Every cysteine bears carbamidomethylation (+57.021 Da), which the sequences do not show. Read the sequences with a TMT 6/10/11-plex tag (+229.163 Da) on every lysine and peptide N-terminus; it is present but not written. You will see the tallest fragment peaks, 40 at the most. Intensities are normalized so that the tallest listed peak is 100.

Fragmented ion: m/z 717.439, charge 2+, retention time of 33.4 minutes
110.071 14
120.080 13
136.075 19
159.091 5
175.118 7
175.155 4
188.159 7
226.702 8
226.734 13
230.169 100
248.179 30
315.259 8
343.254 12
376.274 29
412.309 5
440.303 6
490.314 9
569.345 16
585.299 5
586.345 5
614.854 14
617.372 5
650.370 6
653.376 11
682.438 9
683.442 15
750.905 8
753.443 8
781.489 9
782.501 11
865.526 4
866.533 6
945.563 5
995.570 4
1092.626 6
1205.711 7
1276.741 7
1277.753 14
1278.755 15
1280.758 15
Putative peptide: PLELVYNK
Est. probability: 0.99
Chemical formula: C62[13C]8H114N12[15N]2O17; Calculated monoisotopic mass: 1432.8695 Da; Backbone bonds with an ion: 5 of 7; Precursor neutral mass: 1432.863 Da; Stretches of unproven order: P1-L2, L4-V5
Fragment assignments: 376.274 y_1+ | 490.314 y_2+ | 653.376 y_3+ | 865.526 y_5+ | 440.303 b_2+ | 569.345 b_3+ | 781.489 b_5+ | 412.309 a_2+ | 136.075 immonium Y | 230.169 cleaved tag

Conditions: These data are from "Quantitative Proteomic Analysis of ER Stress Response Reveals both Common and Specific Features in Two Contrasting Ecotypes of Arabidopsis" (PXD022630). The material is from Arabidopsis thaliana. Protease used: trypsin. Mass spectrometer: Q Exactive. Fragmentation method: HCD.